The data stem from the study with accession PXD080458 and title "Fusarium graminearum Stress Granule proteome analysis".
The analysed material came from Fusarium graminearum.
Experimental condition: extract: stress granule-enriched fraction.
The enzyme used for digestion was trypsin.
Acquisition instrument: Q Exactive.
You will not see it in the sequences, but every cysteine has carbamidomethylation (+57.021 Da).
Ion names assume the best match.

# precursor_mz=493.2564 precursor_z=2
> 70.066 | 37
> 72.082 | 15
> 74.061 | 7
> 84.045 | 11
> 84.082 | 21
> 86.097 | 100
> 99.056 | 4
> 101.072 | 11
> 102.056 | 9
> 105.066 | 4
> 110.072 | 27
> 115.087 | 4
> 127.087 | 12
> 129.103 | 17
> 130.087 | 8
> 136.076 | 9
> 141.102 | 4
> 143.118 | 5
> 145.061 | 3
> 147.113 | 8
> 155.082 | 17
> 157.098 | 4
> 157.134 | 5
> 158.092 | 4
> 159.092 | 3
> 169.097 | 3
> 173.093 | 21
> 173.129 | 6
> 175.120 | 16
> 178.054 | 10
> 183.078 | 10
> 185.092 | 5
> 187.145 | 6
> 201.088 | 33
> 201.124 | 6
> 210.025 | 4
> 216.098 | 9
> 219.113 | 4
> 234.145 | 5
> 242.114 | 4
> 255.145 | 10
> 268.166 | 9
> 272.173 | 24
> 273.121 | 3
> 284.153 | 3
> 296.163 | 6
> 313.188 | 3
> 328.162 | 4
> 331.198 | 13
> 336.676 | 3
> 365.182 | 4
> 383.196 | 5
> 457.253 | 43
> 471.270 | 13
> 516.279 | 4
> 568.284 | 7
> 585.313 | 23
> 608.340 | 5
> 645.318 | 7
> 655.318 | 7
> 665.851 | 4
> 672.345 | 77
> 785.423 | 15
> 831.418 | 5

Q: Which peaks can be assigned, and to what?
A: 175.120 y1+ | 272.173 y2+ | 457.253 y4+ | 585.313 y5+ | 672.345 y6+ | 336.676 y6++ | 785.423 y7+ | 201.088 b2+ | 158.092 y1-NH3+ | 255.145 y2-NH3+ | 568.284 y5-NH3+ | 655.318 y6-NH3+ | 328.162 y6-NH3++ | 183.078 b2-H2O+ | 296.163 b3-H2O+ | 383.196 b4-H2O+ | 102.056 a1+ | 173.093 a2+ | 173.129 internal IS-CO | 201.124 internal IS | 216.098 internal SQ | 273.121 internal SQG | 70.066 immonium P | 84.045 immonium E-H2O | 86.097 immonium L/I | 101.072 immonium Q

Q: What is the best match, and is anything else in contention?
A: {"EAISQGQPR": "99%"}

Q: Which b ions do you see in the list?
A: b2.

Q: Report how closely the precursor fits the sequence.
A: The computed m/z is 493.2567; the error is therefore -0.6 ppm.

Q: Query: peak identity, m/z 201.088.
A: m/z 201.088: b2+, the first 2 residues (EA), charge 1+.

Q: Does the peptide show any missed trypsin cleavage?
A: None were missed.